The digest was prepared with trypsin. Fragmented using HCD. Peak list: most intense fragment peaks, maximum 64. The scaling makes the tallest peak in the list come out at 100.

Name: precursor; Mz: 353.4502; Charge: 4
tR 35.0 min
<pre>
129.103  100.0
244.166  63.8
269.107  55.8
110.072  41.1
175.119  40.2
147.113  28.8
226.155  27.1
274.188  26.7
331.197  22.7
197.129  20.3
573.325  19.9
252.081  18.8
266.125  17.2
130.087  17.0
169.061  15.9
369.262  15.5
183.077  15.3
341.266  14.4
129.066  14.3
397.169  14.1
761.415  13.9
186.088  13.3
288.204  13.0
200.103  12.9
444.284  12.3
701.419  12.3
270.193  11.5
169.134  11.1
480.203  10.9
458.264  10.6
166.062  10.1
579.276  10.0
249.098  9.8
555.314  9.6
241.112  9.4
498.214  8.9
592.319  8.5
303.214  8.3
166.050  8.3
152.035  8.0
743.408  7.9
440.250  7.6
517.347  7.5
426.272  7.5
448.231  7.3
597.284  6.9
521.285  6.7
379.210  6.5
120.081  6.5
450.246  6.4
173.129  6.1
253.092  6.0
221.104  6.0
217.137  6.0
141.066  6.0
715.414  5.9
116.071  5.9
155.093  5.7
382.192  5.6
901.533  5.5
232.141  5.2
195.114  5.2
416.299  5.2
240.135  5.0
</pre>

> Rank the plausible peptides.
{"IMHQTVKELSPK": "99%"}

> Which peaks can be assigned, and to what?
immonium H: 110.072
y1-H2O: 129.103
y1-NH3: 130.087
y1: 147.113
a2: 217.137
y2-H2O: 226.155
y2: 244.166
y3: 331.197
b3: 382.192
MHQ internal: 397.169
y4-H2O: 426.272
y4: 444.284
TVKE internal: 458.264
MHQT internal: 498.214
y5-H2O: 555.314
y5: 573.325
y6: 701.419
y8: 901.533

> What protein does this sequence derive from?
Hexokinase-1 (HK1, P19367), residues 874 to 885.